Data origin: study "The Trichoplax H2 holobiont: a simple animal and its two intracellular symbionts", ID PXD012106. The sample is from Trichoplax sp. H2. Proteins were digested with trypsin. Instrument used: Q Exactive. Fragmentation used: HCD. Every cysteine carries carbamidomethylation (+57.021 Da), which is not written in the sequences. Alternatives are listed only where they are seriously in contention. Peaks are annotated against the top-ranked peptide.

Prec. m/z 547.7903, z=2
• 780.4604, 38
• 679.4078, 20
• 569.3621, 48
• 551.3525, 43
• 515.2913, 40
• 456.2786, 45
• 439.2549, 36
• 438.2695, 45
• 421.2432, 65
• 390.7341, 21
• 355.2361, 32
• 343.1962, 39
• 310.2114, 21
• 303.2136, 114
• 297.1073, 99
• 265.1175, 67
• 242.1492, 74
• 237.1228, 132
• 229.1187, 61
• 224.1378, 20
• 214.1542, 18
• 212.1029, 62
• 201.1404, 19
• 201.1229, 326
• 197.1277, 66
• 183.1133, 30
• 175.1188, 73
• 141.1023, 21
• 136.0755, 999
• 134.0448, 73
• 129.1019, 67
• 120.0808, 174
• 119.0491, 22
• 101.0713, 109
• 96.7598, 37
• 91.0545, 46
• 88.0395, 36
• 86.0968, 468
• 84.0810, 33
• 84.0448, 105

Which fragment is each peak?
| m/z | ion |
|---|---|
| 84.04 | Imm-Q-NH3 |
| 86.10 | Imm-L/I |
| 88.04 | Imm-D |
| 101.07 | a1 |
| 134.04 | y1 |
| 136.08 | Imm-Y |
| 214.15 | a2 |
| 224.14 | b2-H2O |
| 237.12 | TY-CO internal |
| 242.15 | b2 |
| 265.12 | TY internal |
| 297.11 | y2 |
| 343.20 | TLQ internal |
| 355.24 | b3 |
| 438.27 | b4-H2O |
| 439.25 | b4-NH3 |
| 456.28 | b4 |
| 551.35 | b5-H2O |
| 569.36 | b5 |
| 679.41 | b6-H2O |
| 780.46 | b7-H2O |

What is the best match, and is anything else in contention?
QLLTLQTYD, probability 99%

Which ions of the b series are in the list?
b2, b3, b4 and b5.

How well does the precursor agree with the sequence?
m/z calculated: 547.7900. Resulting error: +0.5 ppm.

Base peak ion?
The ion Imm-Y gives the peak at m/z 136.0755; it corresponds to the immonium ion of tyrosine.